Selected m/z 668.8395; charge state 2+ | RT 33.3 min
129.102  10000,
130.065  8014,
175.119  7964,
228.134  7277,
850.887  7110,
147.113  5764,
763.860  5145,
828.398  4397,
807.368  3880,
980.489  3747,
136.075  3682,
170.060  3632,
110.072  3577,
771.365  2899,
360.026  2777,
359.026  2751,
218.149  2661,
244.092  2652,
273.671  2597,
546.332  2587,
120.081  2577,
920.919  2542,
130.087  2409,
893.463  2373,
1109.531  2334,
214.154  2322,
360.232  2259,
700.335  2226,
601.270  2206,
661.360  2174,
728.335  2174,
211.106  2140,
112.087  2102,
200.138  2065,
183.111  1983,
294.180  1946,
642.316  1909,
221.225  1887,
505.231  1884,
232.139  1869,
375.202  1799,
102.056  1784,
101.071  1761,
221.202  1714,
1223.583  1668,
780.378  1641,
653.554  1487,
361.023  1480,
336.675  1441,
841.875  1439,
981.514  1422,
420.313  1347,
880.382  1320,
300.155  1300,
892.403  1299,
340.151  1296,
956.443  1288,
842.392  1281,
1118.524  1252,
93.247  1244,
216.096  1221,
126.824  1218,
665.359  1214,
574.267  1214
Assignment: LNESLDENFKK (0.99)
Modifications: none
Calculated monoisotopic mass: 1335.6670 Da
Mass error: -1.9 ppm
Intensity explained: 28%
Bonds covered: 7 of 10
Protein: BAR/IMD domain-containing adapter protein 2-like 1 (BAIAP2L1, Q9UHR4)
Precursor neutral mass: 1335.664 Da
Marked peaks: Imm-E (102.06), Imm-F (120.08), y1-18 (129.10), y1-17 (130.09), y1 (147.11), a2 (200.14), b2-17 (211.11), b2 (228.13), b3-17 (340.15), y5 (665.36), y6 (780.38), y7 (893.46), y8 (980.49), y9 (1109.53), y10 (1223.58)

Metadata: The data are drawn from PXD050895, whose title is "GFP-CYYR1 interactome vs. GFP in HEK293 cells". Organism: Homo sapiens. Sample details: strain: HEK293; material: cell lysate; extract: GFP-Trap affinity pull-down. Protease for the digest: trypsin. Fragmentation was carried out by HCD, with Q Exactive HF-X as the instrument.